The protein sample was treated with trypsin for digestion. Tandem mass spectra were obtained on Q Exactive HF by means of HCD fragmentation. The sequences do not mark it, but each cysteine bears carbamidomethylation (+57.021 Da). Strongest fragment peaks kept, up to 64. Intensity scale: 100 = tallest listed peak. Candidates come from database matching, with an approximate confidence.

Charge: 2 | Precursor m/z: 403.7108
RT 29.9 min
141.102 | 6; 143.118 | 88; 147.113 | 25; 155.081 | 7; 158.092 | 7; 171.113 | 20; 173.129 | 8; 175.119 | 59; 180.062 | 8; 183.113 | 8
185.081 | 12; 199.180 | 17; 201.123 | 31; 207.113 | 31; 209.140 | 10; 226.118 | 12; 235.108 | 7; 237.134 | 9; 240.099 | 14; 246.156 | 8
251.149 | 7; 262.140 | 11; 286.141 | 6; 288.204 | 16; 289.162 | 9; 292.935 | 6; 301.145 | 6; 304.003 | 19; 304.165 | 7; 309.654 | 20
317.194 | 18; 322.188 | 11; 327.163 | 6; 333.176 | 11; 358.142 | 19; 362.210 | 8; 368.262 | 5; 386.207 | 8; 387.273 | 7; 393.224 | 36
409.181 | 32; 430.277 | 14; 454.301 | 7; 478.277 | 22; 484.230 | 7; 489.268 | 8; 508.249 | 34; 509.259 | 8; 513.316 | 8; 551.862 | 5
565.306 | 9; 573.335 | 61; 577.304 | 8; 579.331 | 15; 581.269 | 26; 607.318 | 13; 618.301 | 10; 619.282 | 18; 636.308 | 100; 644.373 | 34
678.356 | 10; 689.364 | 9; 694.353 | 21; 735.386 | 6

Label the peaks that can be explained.
636.308 (y(5)) | 143.118 (a(2)) | 175.119 (y(1)) | 393.224 (y(3)) | 508.249 (y(4)) | 171.113 (b(2)) | 309.654 (y(5)-18^2) | 619.282 (y(5)-17) | 322.188 (y(2)) | 618.301 (y(5)-18) | 158.092 (y(1)-17) | 735.386 (y(6))

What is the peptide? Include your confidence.
AVQDAFR, 99%

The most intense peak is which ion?
The m/z 636.308 peak is y(5), meaning the last 5 residues (QDAFR), charge 1+.